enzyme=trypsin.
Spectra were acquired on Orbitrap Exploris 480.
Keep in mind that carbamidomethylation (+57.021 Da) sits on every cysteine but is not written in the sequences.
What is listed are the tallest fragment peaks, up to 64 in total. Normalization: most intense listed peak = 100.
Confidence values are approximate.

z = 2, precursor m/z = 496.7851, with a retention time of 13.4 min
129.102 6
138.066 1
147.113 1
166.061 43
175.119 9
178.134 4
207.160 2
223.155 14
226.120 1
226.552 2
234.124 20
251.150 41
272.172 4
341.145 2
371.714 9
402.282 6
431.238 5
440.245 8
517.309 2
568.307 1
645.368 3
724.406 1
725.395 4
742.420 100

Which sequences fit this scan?
IHPQDVKR (prob. 0.99)

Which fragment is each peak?
y1+ at 175.119, a2+ at 223.155, internal-PQ at 226.120, b2+ at 251.150, internal-PQD at 341.145, y6++ at 371.714, y3+ at 402.282, y7-H2O++ at 431.238, y7++ at 440.245, y4+ at 517.309, internal-PQDVK at 568.307, y5+ at 645.368, y6-H2O+ at 724.406, y6-NH3+ at 725.395, y6+ at 742.420